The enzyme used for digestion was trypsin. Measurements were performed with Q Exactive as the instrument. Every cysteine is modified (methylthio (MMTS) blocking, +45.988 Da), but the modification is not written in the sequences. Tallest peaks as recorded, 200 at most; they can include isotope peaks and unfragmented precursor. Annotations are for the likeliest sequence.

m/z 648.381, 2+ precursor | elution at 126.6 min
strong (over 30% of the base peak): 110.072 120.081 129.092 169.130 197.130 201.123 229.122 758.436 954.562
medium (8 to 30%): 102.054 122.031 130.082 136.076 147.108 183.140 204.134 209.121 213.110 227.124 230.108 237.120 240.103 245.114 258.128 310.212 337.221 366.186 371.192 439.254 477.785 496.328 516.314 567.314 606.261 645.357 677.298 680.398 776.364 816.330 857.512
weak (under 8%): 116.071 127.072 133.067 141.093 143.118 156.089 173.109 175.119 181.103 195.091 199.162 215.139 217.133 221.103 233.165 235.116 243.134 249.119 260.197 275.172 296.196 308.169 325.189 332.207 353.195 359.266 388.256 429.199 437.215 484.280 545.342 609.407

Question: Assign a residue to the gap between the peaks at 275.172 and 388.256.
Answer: It works out to 113.084, which fits leucine or isoleucine (L/I) (residue mass 113.084).

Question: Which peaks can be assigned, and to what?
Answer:
275.172  y2+ +QK
388.256  y3+ +I
516.314  y4+ +Q
645.357  y5+ +E
758.436  y6+ +L
857.512  y7+ +V
954.562  y8+ +P
477.785  y8++
439.254  b4+
201.123  a2+
310.212  LPV internal
371.192  LEQ internal
484.280  LEQI internal
567.314  PVLEQ internal
680.398  PVLEQI internal
102.054  imm E

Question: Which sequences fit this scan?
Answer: DLLPVLEQIQK 99%